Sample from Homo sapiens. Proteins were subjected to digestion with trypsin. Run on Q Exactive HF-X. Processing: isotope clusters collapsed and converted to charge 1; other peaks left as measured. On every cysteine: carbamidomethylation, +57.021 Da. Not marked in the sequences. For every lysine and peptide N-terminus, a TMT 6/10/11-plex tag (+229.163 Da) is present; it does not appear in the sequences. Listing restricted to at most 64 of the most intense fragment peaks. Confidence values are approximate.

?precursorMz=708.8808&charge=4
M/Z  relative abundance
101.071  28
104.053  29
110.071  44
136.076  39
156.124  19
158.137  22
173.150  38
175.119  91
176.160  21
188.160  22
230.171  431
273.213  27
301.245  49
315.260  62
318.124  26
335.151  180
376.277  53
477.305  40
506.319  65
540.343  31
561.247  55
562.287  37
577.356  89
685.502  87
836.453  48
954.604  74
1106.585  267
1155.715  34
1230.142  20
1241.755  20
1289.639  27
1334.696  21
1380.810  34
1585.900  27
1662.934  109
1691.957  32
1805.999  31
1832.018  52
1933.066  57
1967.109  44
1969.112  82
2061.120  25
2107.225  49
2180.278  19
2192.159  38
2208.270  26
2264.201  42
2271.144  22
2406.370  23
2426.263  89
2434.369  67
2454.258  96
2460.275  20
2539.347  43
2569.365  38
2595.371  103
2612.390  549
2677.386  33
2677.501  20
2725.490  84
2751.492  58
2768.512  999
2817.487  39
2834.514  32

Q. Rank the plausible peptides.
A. LYAMQTGM[Oxidation]KIDSKTPECR
Confidence: highly likely
Next best: LYAM[Oxidation]QTGMKIDSKTPECR, less likely
The peaks do not settle the modification site.

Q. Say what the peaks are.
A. 101.07 [imm. Q]; 104.05 [imm. M]; 136.08 [imm. Y]; 175.12 [y1]; 230.17 [whole tag]; 315.26 [a1]; 318.12 [y2-NH3]; 335.15 [y2]; 506.32 [b2]; 561.25 [y4]; 577.36 [b3]; 836.45 [b5]; 1106.59 [y7]; 1334.70 [y9]; 1662.93 [b11-CH4SO]; 1691.96 [y10]; 1832.02 [y12-CH4SO]; 1933.07 [y13-CH4SO]; 2061.12 [y14-CH4SO]; 2107.23 [b13-CH4SO]; 2192.16 [y15-CH4SO]; 2208.27 [b14-CH4SO]; 2426.26 [y17-CH4SO]; 2434.37 [b16-CH4SO]

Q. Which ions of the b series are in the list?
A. b2, b3 and b5.

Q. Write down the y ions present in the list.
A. y1, y2, y4, y7, y9 and y10.